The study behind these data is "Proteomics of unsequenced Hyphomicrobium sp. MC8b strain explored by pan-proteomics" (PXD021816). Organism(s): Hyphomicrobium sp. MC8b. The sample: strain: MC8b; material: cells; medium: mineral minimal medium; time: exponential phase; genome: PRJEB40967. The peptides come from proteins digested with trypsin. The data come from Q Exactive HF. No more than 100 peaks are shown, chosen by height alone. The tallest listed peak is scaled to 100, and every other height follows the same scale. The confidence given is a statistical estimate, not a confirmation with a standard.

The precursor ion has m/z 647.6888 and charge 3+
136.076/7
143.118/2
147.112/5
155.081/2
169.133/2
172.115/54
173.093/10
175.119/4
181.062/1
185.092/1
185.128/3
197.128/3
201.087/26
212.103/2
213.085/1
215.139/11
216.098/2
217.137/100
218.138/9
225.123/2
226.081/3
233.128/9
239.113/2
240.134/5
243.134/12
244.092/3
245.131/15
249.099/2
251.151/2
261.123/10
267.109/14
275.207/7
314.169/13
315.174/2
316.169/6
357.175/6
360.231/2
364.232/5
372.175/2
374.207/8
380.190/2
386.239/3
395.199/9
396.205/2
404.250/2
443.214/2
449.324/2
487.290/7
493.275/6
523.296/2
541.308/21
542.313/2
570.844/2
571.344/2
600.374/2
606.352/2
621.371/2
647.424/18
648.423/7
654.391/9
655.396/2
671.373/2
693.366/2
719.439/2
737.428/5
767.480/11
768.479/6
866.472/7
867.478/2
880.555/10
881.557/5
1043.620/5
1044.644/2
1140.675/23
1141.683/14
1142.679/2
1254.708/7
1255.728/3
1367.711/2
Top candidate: MIAELENPYILIHEKK
Estimated probability: 0.99
Chemical formula: C89H145N21O25S | Precursor mass error: +0.2 ppm | Bond coverage: 12 of 15 | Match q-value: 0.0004 | Protein: Chaperonin GroEL (groEL, A0A1I7MYD5) | Protein positions: 210-225 | Observed mass: 1940.045 Da
Ions assigned:
136.076	immonium Y
147.112	y1
173.093	AE-CO internal
185.128	IA internal
201.087	AE internal
212.103	NP internal
215.139	EL-CO internal
216.098	EN-CO internal
217.137	a2
218.138	a2 M+1
225.123	EL-H2O internal
226.081	EN-H2O internal
233.128	PY-CO internal
239.113	HE-CO internal
243.134	EL internal
244.092	EN internal
245.131	b2
249.099	HE-H2O internal
251.151	IH internal
261.123	PY internal
267.109	HE internal
275.207	y2
314.169	IAE internal
315.174	IAE internal M+1
316.169	b3
357.175	LEN internal
364.232	LIH internal
372.175	ELE internal
374.207	PYI internal
380.190	IHE internal
386.239	y3-H2O
404.250	y3
443.214	AELE internal
487.290	PYIL internal
493.275	LIHE internal
523.296	y4-H2O
541.308	y4
542.313	y4 M+1
570.844	y9++
571.344	y9++ M+1
600.374	PYILI internal
654.391	y5
655.396	y5 M+1
737.428	PYILIH internal
767.480	y6
768.479	y6 M+1
880.555	y7
881.557	y7 M+1
1043.620	y8
1140.675	y9
1141.683	y9 M+1
1142.679	y9 M+2
1254.708	y10